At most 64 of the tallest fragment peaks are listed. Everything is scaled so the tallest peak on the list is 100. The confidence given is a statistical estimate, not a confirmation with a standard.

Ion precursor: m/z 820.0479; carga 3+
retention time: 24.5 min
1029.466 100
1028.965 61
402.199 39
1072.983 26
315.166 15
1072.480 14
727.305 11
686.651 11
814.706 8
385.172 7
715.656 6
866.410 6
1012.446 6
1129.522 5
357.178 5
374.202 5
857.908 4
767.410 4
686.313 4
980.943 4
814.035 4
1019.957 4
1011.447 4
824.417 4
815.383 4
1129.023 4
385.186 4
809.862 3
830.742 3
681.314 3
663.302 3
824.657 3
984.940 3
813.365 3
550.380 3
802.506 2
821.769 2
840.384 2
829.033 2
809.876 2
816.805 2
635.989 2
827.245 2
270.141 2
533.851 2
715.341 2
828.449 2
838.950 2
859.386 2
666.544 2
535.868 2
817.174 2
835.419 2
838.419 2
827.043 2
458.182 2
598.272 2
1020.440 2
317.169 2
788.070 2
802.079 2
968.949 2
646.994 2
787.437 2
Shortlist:
1) SNLSPGTSDTKDLMGNIEQNEHA [90%]
PTMs: none; Matched intensity: 71%; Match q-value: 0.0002; Protein: Macrophage mannose receptor 1 (Mrc1, Q61830); Location: 1432-1454; Organism: Mus musculus; Observed mass: 2457.122 Da; Order not shown by the fragments: S1-N2, P5-D9, T10-M14, G15-N16, E18-A23
Annotation: {"1029.466": "y19++ isotope", "1028.965": "y19++", "402.199": "b4", "1072.983": "y20++ isotope", "315.166": "b3", "1072.480": "y20++", "727.305": "y6", "385.172": "b4-NH3", "866.410": "b17++", "1129.522": "y21++ isotope", "357.178": "internal-NIE", "374.202": "a4", "857.908": "b17-NH3++", "814.035": "parent-H2O+++", "1019.957": "y19-H2O++", "1011.447": "y9", "1129.023": "y21++", "840.384": "y7", "809.876": "b16++", "715.341": "b14-H2O++", "859.386": "b9"}

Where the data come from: Sampled organism(s): Mus musculus. Sample details: material: cerebellum; extract: endogenous peptide extract. The workflow contained no protease digestion step. Which instrument? timsTOF HT.